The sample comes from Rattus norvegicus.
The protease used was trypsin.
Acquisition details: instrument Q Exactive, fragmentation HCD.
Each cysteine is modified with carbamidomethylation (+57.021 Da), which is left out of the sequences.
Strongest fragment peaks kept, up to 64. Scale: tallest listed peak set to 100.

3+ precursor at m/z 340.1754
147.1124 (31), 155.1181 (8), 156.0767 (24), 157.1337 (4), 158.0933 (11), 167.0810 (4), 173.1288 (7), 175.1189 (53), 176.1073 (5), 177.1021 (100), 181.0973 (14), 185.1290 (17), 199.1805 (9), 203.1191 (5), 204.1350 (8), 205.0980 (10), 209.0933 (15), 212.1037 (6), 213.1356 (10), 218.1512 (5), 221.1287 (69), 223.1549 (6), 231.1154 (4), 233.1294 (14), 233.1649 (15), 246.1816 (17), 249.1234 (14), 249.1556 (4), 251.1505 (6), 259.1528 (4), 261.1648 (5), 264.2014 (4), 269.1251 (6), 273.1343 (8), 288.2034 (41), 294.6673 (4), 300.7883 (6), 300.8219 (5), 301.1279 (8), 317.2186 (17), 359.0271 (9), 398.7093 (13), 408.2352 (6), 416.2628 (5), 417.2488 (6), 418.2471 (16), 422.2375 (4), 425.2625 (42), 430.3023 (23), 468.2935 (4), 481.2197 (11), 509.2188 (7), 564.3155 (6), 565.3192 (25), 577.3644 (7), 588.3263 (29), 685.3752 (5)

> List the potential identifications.
GFEPYHIR (99%)

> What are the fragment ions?
a2+ (177.1021), y1+ (175.1189), y3+ (425.2625), y2+ (288.2034), y4+ (588.3263), y6-H2O++ (398.7093), y1-NH3+ (158.0933), y3++ (213.1356), b2+ (205.0980), y3-NH3+ (408.2352), y5+ (685.3752), y4++ (294.6673)

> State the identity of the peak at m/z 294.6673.
The ion at m/z 294.6673 is y4++, corresponding to the last 4 residues (YHIR), charge 2+.

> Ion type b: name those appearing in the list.
b2.

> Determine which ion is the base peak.
You are looking at a2+ at m/z 177.1021, which corresponds to the first 2 residues (GF), charge 1+, minus CO.